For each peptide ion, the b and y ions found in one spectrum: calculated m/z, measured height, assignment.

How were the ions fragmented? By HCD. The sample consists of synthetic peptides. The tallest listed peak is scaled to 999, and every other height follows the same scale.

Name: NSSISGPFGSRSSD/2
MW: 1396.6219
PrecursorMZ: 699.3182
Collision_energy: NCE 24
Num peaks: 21
202.082 320 b2
221.077 30 y2
289.114 90 b3
402.198 80 b4
426.696 40 y8++
464.210 30 y4
489.230 160 b5
498.723 50 y10++
546.252 70 b6
551.242 70 y5
555.265 40 y11++
598.781 90 y12++
608.263 170 y6
642.297 40 y13++
755.332 60 y7
790.373 40 b8
852.385 410 y8
909.406 549 y9
996.438 999 y10
1109.522 200 y11
1196.554 140 y12

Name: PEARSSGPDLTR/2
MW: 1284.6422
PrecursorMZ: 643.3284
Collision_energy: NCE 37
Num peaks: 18
175.119 405 y1
227.103 189 b2
276.167 54 y2
298.140 54 b3
389.251 729 y3
449.207 216 b9++
454.241 81 b4
494.762 27 y9++
505.749 54 b10++
530.281 999 y10++
601.330 54 y5
658.352 108 y6
685.326 81 b7
745.384 135 y7
832.416 270 y8
897.406 702 b9
1010.490 81 b10
1111.538 54 b11

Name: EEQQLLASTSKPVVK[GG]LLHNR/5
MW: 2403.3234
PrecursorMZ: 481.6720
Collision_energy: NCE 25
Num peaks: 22
175.119 20 y1
289.162 40 y2
387.151 20 b3
426.221 50 y3
447.767 20 y6++
468.953 20 y11+++
502.635 130 y12+++
515.210 150 b4
531.646 440 y13+++
539.305 60 y4
555.325 999 y14+++
593.020 290 y15+++
595.362 220 y9++
628.294 240 b5
652.389 270 y5
659.409 30 y10++
702.925 60 y11++
741.378 40 b6
753.449 70 y12++
796.965 80 y13++
832.484 40 y14++
1189.716 20 y9

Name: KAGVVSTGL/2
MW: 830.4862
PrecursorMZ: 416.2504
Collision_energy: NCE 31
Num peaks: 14
132.102 739 y1
189.123 999 y2
200.139 50 b2
228.152 10 b5++
257.161 40 b3
271.668 10 b6++
290.171 270 y3
356.229 320 b4
377.203 140 y4
455.298 500 b5
476.271 70 y5
542.330 220 b6
643.377 420 b7
700.399 669 b8

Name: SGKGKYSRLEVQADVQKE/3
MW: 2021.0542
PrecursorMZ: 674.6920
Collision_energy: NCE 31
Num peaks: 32
145.061 20 b2
148.060 110 y1
273.156 120 b3
276.155 889 y2
330.177 110 b4
404.214 80 y3
432.738 30 b8++
458.272 80 b5
489.280 10 b9++
503.282 130 y4
553.801 110 b10++
603.336 140 b11++
618.309 30 y5
621.336 70 b6
667.365 220 b12++
689.346 60 y6
701.370 40 y12++
702.883 150 b13++
708.367 10 b7
760.397 999 b14++
782.902 120 y13++
809.931 549 b15++
817.405 30 y7
846.949 40 y14++
873.960 490 b16++
875.460 290 y15++
916.473 20 y8
939.508 10 y16++
1106.595 20 b10
1205.664 30 b11
1333.722 10 b12
1519.786 10 b14